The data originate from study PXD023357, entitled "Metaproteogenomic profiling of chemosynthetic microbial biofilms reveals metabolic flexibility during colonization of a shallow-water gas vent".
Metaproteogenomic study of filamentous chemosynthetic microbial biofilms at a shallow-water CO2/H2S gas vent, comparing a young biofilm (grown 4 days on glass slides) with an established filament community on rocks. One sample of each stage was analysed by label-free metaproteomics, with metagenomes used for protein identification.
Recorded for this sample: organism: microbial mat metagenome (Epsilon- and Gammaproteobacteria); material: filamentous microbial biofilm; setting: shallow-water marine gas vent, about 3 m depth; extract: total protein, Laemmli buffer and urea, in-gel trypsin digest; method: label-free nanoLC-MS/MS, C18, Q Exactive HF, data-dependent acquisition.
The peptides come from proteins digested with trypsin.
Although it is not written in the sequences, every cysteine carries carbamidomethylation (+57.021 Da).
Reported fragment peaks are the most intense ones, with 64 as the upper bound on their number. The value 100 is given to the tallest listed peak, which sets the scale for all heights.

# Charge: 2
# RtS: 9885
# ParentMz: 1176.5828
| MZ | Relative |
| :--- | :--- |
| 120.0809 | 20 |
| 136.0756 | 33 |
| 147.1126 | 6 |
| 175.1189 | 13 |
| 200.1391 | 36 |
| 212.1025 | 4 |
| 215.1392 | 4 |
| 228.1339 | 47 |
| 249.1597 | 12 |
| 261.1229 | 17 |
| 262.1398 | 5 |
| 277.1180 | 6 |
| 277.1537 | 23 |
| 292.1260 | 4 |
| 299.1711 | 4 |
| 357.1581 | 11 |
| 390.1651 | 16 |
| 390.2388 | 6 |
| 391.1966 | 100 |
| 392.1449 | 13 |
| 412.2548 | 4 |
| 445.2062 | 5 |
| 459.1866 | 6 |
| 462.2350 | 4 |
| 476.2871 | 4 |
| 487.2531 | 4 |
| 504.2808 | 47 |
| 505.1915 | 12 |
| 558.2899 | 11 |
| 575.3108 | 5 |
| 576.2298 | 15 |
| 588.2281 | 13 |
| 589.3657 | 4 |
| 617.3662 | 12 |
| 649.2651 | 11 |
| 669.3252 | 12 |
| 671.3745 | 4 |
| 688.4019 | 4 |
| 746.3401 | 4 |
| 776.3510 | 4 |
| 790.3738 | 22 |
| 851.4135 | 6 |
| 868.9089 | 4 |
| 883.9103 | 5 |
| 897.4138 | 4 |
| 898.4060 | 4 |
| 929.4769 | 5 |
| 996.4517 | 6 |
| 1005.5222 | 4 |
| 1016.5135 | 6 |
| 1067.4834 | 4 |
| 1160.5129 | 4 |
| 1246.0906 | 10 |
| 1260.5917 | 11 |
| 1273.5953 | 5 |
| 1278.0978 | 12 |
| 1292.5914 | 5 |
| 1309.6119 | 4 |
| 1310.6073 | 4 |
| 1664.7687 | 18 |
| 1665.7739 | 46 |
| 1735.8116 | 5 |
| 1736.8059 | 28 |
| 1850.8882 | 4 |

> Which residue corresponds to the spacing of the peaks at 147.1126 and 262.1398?
Delta = 115.0272; match: aspartate (D) (residue mass 115.0269).

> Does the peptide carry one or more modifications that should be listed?
No, none.

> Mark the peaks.
120.0809: imm. F
136.0756: imm. Y
147.1126: y1
200.1391: a2
228.1339: b2
249.1597: int(IY-CO)
262.1398: y2
277.1537: int(IY)
357.1581: int(PMQ)
390.2388: int(IYL)
391.1966: b3
476.2871: a4
487.2531: b4-NH3
504.2808: b4
589.3657: a5
617.3662: b5
649.2651: int(PMQYE)
669.3252: y5
671.3745: b6-NH3
688.4019: b6
929.4769: y7
1016.5135: y8
1664.7687: y13
1735.8116: y14

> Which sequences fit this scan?
NIYLIAPMQYESFIYLMDK
Confidence: very high

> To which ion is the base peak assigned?
The peak at m/z 391.1966 is b3: the first 3 residues (NIY), charge 1+.